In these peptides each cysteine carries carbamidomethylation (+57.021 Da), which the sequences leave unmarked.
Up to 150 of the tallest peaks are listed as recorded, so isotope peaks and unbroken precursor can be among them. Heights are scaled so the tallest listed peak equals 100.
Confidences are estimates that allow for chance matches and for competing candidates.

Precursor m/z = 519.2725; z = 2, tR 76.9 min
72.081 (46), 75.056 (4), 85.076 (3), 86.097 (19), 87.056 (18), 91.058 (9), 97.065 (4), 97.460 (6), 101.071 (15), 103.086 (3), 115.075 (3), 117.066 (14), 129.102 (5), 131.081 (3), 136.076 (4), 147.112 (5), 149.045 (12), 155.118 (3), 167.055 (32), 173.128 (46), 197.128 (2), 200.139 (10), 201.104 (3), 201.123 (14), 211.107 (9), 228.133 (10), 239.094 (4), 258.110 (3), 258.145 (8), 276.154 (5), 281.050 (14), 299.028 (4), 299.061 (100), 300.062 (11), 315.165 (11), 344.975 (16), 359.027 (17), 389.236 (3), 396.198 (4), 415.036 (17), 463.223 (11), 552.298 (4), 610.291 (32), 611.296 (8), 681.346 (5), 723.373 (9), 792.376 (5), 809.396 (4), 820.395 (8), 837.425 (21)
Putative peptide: SLNIFNSSR [confident]
Modifications: none
Formula: C44H72N14O15
Calculated monoisotopic mass: 1036.5302 Da
Source protein: Aminopeptidase N (CHLRE_17g736650v5, A0A2K3CRF7)
Location: 300-308
Neutral mass: 1036.530 Da
Order not shown by the fragments: S1-L2, N6-R9
Assignments: L/I immonium = 86.097, N immonium = 87.056, a(2) = 173.128, b(2) = 201.123, b(3) = 315.165, y(4) = 463.223, y(5) = 610.291, y(5) M+1 = 611.296, y(6) = 723.373, y(7)-NH3 = 820.395, y(7) = 837.425

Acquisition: The biological material was derived from Chlamydomonas reinhardtii. Sample details: material: soluble secretome of mating gametes; extract: SDS-PAGE gel slice, tryptic digest. Proteolysis: trypsin. Instrument: Orbitrap Fusion.